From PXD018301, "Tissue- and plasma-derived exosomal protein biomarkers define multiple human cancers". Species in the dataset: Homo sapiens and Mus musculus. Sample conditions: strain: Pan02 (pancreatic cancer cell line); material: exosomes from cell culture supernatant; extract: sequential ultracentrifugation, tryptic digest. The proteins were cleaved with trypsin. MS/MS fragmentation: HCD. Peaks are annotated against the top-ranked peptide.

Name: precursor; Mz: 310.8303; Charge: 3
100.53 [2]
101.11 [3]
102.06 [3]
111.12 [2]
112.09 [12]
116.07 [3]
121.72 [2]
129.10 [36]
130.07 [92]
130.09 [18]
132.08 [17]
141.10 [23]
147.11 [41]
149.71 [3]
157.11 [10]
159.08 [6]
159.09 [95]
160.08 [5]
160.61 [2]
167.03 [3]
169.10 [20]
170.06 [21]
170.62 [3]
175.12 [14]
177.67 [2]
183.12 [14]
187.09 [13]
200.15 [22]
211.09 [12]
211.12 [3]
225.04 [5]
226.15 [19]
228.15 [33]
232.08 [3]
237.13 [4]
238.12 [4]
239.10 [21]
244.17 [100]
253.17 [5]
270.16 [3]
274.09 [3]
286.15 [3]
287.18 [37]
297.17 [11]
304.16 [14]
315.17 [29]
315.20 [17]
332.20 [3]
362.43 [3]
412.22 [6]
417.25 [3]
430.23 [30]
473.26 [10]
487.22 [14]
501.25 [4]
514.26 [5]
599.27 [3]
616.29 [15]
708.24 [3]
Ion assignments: {"y1": 147.11, "y2": 244.17, "y3": 315.20, "y4": 430.23, "b2": 228.15, "b4": 501.25, "b5": 616.29, "y1-H2O": 129.10, "y1-NH3": 130.09, "y2-H2O": 226.15, "y4-H2O": 412.22, "b2-NH3": 211.12, "b3-H2O": 297.17, "b5-NH3": 599.27, "a2": 200.15, "a3": 287.18, "a4": 473.26, "internal-AP-CO": 141.10, "internal-AS": 159.08, "internal-AP": 169.10, "immonium K": 101.11, "immonium R-NH3": 112.09, "immonium W": 159.09}
Match: RASWDAPK
Assignment confidence: firm
Modified residues: none | Precursor mass error: -3.0 ppm | Matched intensity: 62% | Source protein: Putative envelope protein (env, G4V4Z0) | Species: Mus musculus | Stretches of unproven order: R1-A2, S3-W4